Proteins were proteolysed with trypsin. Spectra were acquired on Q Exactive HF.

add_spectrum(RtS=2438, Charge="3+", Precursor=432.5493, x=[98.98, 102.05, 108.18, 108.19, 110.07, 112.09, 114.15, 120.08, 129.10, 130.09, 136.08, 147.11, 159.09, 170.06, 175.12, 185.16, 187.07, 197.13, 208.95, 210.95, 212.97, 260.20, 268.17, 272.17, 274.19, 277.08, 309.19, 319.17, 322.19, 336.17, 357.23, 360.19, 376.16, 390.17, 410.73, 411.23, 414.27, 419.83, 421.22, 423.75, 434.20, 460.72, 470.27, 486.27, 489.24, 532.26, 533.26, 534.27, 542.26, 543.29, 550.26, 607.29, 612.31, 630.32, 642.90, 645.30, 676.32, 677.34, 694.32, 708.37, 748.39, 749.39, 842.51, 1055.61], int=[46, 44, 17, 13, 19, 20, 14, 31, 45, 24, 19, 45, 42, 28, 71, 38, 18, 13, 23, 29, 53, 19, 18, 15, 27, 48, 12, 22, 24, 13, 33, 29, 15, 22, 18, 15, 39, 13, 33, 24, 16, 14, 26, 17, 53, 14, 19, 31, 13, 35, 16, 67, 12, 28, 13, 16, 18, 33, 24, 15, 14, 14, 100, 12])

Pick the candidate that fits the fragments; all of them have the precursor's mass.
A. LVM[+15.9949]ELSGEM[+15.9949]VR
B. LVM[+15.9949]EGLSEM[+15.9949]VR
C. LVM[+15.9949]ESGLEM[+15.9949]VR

A, namely LVM[+15.9949]ELSGEM[+15.9949]VR.

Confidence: confident, 99%
Peak annotations:
y1 +R 175.12
y2 +V 274.19
y3 +M[+15.9949] 421.22
y4 +E 550.26
y5 +G 607.29
y6 +S 694.32
b3 +LVM[+15.9949] 360.19
b4 +E 489.24
y3-CH4SO 357.23
y4-H2O 532.26
y5-CH4SO 543.29
y6-CH4SO 630.32
a2 185.16
int. M[+15.9949]EL 390.17
E immonium 102.05
R-NH3 immonium 112.09